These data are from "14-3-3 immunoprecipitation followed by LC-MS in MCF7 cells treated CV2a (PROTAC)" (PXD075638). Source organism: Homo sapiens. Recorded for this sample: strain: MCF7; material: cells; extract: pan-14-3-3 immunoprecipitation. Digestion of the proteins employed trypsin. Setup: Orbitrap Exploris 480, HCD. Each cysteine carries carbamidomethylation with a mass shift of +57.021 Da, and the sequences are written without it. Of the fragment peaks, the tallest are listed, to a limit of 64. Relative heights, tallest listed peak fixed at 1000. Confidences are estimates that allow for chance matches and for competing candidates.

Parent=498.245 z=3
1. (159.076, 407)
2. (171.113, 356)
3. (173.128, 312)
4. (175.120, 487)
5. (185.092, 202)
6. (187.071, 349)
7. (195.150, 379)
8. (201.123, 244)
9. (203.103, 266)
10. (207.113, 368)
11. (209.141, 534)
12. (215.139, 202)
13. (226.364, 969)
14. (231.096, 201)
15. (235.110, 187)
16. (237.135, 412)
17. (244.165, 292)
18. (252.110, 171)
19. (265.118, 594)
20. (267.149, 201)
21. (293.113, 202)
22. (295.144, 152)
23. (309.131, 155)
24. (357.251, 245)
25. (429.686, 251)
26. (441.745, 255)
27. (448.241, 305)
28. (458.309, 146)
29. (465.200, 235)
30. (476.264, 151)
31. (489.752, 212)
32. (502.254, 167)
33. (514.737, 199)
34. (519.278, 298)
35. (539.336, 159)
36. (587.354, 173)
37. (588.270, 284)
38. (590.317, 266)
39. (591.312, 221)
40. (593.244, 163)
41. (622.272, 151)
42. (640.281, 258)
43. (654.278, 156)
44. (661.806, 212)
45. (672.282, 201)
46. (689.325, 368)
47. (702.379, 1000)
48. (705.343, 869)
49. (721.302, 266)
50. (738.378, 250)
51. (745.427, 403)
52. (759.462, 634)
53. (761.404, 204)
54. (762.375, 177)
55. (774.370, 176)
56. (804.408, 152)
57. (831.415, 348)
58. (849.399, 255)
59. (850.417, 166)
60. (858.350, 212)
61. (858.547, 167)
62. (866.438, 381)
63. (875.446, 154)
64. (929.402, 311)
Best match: VAFFVAHQCGGGSR
Estimated probability: 90%
PTMs: only the fixed ones; Molecular formula: C65H97N21O18S; Source protein: F-box only protein 46 (FBXO46, Q6PJ61); Neutral mass: 1491.713 Da
Assignments:
171.113 → b2
175.120 → y1
429.686 → y8++
465.200 → y9++
514.737 → y10++
588.270 → y11++
593.244 → y6
661.806 → y12++
721.302 → y7
858.350 → y8
929.402 → y9